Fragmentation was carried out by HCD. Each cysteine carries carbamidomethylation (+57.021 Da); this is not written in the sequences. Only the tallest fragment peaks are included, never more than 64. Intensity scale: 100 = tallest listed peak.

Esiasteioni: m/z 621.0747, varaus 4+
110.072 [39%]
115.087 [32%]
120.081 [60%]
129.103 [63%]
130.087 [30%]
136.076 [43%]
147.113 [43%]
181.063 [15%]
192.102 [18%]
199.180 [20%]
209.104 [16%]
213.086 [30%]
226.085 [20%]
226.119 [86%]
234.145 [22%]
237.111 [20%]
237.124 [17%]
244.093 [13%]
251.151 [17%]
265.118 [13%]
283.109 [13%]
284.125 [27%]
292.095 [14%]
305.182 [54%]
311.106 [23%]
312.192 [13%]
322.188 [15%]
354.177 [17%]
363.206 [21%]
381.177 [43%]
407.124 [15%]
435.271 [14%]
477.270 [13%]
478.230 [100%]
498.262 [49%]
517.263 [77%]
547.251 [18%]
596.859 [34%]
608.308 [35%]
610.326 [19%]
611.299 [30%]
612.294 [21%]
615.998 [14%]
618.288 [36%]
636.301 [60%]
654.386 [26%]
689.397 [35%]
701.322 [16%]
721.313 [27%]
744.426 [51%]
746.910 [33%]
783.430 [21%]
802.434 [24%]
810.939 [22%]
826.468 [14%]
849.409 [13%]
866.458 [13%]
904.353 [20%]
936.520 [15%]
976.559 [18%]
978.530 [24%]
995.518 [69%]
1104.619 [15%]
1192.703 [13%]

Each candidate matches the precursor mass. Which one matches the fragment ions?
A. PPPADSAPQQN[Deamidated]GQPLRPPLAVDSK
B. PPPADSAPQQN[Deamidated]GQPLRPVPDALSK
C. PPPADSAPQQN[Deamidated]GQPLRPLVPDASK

C (PPPADSAPQQN[Deamidated]GQPLRPLVPDASK).

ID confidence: 0.98
Fragment assignments: 129.103 -> y1-18, 130.087 -> y1-17, 147.113 -> y1, 234.145 -> y2, 284.125 -> PAD internal, 305.182 -> y3, 354.177 -> PQQ internal, 363.206 -> b4, 381.177 -> PPAD internal, 478.230 -> b5, 517.263 -> y5, 547.251 -> b6-18, 596.859 -> y11(2+), 608.308 -> a7, 615.998 -> y17(3+), 618.288 -> b7-18, 636.301 -> b7, 689.397 -> y13(2+), 746.910 -> y14(2+), 802.434 -> y15-17(2+), 810.939 -> y15(2+), 826.468 -> y8, 866.458 -> y16-17(2+), 1192.703 -> y11